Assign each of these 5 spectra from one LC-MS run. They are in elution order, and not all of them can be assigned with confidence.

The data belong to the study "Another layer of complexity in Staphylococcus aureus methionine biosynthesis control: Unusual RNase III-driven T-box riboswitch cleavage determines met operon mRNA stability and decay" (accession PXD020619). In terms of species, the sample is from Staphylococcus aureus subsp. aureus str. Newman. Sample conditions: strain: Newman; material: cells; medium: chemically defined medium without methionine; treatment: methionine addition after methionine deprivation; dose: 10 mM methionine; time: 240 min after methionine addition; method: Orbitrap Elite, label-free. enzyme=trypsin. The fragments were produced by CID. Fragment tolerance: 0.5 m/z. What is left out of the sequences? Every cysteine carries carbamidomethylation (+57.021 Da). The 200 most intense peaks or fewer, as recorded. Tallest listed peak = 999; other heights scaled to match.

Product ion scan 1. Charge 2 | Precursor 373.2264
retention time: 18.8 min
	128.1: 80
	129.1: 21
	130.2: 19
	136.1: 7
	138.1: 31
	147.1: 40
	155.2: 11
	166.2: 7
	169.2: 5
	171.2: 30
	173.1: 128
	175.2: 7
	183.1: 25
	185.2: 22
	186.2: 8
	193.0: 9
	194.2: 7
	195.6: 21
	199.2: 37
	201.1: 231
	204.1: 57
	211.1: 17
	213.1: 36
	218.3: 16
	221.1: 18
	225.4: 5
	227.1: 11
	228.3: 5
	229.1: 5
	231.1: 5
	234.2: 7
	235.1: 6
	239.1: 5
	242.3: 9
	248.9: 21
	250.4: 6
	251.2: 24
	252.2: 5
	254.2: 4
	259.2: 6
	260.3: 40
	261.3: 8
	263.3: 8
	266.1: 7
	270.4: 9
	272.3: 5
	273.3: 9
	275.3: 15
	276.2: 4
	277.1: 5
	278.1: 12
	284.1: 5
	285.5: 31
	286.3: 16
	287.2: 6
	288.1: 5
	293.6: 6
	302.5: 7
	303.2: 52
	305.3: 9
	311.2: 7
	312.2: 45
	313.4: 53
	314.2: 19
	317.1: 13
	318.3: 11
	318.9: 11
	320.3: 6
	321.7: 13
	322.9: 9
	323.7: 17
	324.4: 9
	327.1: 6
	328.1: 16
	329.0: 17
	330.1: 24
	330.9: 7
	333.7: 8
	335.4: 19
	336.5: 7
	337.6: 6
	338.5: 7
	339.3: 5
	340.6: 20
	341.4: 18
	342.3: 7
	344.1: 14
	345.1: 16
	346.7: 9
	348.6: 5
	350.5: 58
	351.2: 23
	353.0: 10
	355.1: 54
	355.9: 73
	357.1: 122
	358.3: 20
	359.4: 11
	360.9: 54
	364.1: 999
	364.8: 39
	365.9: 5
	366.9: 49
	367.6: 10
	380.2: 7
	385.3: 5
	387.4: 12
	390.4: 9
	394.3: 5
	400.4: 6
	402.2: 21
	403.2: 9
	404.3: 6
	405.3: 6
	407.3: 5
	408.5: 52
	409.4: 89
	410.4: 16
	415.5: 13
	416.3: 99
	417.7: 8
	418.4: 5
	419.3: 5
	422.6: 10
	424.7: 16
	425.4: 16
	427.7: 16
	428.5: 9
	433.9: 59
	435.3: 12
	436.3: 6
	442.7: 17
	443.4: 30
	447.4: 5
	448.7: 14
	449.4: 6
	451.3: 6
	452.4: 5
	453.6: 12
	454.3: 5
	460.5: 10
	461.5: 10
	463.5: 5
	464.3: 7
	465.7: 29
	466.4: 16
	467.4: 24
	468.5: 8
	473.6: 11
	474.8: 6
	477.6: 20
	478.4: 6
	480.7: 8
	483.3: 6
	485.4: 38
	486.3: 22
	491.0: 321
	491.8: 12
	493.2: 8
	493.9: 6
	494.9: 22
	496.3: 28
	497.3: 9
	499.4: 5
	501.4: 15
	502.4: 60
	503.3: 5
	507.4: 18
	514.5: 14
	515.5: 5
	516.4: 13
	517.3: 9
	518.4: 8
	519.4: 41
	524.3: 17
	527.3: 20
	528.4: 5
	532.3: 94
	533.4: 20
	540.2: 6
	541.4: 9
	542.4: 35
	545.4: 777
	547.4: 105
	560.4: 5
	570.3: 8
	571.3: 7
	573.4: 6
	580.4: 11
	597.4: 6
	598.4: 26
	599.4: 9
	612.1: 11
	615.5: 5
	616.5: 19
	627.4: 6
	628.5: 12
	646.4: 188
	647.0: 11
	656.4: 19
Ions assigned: nothing assigned
Proposed peptide: unassigned

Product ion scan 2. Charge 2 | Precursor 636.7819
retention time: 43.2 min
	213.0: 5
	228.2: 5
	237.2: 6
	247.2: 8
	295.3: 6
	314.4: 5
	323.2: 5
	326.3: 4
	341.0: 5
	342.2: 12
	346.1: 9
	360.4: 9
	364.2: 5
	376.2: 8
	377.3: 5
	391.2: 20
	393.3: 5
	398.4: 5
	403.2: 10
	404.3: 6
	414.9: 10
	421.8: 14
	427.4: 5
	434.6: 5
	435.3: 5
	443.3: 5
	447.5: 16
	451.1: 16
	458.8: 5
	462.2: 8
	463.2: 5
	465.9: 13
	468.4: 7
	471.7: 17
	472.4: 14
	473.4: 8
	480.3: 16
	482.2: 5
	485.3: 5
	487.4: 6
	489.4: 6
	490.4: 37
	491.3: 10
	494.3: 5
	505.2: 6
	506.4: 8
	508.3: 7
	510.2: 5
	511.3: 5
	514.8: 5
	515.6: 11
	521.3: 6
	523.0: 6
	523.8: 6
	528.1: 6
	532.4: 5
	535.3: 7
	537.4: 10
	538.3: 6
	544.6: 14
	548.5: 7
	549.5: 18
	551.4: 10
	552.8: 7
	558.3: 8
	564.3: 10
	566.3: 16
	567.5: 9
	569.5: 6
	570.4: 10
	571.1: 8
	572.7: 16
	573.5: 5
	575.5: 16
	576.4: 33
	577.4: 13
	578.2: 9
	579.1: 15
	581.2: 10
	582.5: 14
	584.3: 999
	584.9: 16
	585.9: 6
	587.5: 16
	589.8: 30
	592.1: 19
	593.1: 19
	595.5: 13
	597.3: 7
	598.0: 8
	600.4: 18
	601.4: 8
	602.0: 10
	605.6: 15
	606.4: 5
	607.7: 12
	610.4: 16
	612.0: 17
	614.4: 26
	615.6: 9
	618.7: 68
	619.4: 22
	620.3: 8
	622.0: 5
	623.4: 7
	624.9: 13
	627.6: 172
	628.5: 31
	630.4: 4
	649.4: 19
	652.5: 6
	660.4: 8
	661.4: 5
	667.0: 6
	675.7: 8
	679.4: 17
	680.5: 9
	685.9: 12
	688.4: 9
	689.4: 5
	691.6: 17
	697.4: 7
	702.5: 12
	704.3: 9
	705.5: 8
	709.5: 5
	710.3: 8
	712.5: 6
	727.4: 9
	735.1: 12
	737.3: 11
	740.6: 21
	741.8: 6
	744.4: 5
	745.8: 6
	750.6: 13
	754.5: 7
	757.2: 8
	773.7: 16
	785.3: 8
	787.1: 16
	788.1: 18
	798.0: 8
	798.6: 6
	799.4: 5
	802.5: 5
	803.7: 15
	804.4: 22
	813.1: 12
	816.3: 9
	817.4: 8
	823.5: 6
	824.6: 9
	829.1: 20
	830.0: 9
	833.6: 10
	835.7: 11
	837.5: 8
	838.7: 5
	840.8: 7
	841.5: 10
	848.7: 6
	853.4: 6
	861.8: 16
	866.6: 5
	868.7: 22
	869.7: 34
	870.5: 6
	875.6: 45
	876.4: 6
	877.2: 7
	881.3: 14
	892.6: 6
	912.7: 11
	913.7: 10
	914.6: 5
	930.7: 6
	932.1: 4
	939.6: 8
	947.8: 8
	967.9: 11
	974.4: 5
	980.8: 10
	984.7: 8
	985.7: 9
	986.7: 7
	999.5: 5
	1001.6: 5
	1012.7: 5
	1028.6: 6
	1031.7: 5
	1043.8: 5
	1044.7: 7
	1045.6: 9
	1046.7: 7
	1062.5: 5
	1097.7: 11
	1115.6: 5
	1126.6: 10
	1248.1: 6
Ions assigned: nothing assigned
Proposed peptide: no reliable match

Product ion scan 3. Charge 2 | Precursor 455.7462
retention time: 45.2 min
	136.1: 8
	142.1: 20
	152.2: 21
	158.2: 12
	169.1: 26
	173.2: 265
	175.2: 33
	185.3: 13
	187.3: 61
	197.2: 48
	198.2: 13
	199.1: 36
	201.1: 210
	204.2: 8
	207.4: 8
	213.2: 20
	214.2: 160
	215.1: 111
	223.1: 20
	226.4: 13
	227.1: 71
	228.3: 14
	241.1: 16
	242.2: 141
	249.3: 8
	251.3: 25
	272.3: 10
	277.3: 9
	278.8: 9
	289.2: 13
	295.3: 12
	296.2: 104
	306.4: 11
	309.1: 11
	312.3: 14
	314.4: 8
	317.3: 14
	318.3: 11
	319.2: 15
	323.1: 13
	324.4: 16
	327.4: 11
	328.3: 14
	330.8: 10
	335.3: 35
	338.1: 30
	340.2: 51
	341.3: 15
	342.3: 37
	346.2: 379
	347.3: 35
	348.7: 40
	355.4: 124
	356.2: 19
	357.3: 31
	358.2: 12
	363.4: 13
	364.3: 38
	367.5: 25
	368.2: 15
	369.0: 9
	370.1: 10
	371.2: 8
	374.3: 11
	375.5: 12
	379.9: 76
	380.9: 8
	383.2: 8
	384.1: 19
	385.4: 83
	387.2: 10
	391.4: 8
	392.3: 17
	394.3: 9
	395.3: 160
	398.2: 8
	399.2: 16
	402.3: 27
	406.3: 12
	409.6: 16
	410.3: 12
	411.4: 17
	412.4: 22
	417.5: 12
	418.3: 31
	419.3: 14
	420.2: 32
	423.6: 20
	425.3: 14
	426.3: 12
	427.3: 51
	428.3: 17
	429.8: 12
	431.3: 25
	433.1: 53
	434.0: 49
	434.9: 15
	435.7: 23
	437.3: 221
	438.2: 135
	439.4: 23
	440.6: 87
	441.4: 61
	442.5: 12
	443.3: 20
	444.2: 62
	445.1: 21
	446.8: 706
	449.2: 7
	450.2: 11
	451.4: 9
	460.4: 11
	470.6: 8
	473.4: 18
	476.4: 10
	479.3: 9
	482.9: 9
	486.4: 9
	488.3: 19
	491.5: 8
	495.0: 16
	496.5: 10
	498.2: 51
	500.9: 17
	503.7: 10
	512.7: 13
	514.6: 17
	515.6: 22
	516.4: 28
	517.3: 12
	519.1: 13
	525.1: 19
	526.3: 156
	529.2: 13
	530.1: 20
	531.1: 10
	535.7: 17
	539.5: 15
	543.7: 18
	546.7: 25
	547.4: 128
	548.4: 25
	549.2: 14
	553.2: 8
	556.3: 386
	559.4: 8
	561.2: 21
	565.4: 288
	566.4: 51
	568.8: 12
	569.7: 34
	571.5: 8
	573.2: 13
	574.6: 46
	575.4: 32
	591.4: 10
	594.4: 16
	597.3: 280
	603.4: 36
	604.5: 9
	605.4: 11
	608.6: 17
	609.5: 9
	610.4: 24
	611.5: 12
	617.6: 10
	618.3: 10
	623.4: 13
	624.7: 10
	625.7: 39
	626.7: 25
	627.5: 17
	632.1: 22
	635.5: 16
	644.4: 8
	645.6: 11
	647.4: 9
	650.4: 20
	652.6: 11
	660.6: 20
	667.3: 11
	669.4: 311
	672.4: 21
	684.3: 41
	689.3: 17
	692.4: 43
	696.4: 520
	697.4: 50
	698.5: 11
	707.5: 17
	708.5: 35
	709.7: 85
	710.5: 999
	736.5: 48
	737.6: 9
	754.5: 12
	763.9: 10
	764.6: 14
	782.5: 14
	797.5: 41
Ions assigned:
- 175.2: y(1)
- 395.3: y(3)
- 526.3: y(4)
- 597.3: y(5)
- 696.4: y(6)
- 797.5: y(7)
- 215.1: b(2)
- 385.4: b(4)
- 736.5: b(7)
- 197.2: b(2)-H2O
- 296.2: b(3)-H2O
- 187.3: a(2)
- 446.8: prec-H2O^2+
- 697.4: y(6) isotope
- 737.6: b(7) isotope
Proposed peptide: LTVAMGYR
ID confidence: fairly confident, 95%

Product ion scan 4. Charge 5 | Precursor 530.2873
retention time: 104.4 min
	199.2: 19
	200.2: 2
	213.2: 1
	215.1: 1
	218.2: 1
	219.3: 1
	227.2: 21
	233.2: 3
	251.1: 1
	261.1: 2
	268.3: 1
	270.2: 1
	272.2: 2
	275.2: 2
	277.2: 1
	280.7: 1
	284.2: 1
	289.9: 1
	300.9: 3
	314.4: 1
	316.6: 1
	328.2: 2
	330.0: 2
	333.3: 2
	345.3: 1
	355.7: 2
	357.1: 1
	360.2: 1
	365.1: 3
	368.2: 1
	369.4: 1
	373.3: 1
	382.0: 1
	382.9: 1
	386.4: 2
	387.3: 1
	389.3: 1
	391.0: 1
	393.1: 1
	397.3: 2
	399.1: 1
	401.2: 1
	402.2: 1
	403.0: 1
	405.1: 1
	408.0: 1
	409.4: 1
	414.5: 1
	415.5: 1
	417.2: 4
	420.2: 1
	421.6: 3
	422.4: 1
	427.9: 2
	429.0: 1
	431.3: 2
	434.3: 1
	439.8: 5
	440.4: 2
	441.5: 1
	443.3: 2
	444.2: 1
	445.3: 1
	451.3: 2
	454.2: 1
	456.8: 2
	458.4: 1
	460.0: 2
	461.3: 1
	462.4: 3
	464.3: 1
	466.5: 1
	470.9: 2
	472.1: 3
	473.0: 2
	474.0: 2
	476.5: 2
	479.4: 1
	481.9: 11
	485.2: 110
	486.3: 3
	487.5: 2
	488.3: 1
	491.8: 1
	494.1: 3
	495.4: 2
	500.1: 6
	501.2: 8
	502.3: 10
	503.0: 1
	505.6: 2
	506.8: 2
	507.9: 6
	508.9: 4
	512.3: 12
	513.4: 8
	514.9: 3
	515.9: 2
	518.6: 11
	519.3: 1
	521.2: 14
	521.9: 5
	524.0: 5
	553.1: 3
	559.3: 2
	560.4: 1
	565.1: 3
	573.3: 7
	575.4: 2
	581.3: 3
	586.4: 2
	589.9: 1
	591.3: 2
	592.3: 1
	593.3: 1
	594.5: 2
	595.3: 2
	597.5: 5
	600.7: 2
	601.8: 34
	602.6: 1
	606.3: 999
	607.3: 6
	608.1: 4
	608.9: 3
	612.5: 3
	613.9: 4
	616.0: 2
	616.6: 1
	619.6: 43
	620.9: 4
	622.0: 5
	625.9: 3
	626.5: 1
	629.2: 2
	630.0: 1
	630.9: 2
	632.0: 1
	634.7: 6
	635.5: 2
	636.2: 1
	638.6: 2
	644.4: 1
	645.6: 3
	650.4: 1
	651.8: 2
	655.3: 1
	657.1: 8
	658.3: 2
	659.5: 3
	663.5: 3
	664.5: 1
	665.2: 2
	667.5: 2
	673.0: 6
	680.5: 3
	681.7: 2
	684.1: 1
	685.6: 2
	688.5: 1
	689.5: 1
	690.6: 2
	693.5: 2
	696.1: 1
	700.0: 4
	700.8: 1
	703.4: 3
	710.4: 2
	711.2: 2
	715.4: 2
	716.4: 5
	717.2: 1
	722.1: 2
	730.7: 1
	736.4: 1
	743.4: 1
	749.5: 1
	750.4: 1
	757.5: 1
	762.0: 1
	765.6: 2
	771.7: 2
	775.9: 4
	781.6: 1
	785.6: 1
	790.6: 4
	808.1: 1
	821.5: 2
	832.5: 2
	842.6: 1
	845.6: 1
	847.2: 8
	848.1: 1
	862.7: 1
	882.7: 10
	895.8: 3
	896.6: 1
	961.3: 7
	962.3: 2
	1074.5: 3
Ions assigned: nothing assigned
Proposed peptide: no peptide assigned

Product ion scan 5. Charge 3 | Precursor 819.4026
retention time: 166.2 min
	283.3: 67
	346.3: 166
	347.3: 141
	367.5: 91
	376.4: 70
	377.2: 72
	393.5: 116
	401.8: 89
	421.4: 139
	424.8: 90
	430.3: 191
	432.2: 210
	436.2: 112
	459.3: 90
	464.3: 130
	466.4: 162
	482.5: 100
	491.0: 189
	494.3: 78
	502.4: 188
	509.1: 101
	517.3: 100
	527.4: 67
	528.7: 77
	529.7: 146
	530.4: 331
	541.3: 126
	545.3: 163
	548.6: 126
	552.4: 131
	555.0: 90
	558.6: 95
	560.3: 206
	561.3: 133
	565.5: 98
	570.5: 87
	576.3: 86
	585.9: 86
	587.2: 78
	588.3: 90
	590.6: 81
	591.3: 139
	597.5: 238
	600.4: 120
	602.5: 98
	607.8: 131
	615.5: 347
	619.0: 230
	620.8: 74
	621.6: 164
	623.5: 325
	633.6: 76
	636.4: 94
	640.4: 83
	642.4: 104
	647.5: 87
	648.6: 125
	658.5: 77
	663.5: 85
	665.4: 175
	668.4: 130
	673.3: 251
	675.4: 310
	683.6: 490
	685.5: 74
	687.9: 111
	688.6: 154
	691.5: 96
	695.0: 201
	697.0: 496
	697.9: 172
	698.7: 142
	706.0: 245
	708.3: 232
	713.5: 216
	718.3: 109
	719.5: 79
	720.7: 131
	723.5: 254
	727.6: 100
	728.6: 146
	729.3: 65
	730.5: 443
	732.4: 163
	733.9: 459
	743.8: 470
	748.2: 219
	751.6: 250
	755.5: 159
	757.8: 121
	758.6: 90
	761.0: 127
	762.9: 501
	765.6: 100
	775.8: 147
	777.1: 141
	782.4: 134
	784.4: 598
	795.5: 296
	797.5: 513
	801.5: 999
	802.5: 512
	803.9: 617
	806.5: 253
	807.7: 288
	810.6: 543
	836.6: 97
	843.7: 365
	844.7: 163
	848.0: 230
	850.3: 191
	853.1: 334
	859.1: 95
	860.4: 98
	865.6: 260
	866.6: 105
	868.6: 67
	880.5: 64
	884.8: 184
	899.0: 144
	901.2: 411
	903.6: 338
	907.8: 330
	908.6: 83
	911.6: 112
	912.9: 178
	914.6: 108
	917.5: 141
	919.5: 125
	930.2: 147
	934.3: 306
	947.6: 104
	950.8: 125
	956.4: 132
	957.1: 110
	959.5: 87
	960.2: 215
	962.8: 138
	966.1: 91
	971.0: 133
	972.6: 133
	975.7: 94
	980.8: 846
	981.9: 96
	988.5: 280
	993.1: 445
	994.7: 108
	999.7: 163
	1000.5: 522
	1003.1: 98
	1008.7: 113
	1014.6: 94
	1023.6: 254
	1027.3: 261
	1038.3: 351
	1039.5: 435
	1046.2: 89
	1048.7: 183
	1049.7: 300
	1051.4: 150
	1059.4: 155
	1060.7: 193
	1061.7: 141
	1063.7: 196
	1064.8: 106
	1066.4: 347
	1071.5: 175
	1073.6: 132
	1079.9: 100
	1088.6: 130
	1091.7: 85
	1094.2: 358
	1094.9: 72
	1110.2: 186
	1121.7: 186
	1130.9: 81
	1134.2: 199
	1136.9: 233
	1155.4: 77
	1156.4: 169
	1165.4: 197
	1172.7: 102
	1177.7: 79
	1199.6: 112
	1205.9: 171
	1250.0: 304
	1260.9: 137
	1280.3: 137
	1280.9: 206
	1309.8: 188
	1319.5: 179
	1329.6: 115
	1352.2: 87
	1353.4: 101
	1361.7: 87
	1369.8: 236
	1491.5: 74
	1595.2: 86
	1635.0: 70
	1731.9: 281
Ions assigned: nothing assigned
Proposed peptide: none found